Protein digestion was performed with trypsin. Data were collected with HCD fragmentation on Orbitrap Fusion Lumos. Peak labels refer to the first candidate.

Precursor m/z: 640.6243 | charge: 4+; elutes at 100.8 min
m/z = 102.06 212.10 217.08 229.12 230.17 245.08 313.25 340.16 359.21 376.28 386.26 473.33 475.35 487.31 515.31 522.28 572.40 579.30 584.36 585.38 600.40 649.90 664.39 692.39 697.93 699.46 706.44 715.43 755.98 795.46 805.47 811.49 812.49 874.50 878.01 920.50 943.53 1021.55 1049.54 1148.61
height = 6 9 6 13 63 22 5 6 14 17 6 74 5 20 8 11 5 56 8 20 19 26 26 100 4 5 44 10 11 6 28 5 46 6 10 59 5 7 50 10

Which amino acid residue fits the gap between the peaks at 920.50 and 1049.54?
Delta = 129.04; match: glutamate (E) (residue mass 129.04).

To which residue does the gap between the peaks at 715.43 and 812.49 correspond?
The gap is 97.06, which matches proline (P), residue mass 97.05.

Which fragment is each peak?
b4: 692.39
y2: 473.33
intact tag: 230.17
b6: 920.50
b3: 579.30
b7: 1049.54
y5: 812.49
y8++: 706.44
b5: 805.47
y7++: 649.90
a4: 664.39
DE internal: 245.08
y6++: 585.38
EK[+229.1629] internal: 487.31
LEK[+229.1629] internal: 600.40
y1: 376.28
b1: 359.21
ID internal: 229.12
b2: 522.28
y9++: 755.98
y4: 715.43
b8: 1148.61
y11++: 878.01
PN internal: 212.10
y3-NH3: 584.36
a7: 1021.55
PNQ internal: 340.16
immonium E: 102.06
b11++: 874.50
y5-NH3: 795.46
DE-CO internal: 217.08
y10-H2O++: 811.49
VLEK[+229.1629] internal: 699.46
y8-NH3++: 697.93

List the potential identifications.
1) [+229.1629]-EYGLIDEVLEK[+229.1629]PNQPK[+229.1629] (confident, 99%)

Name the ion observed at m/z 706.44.
The identity of the m/z 706.44 peak is y8++: the last 8 residues (LEKPNQPK), charge 2+.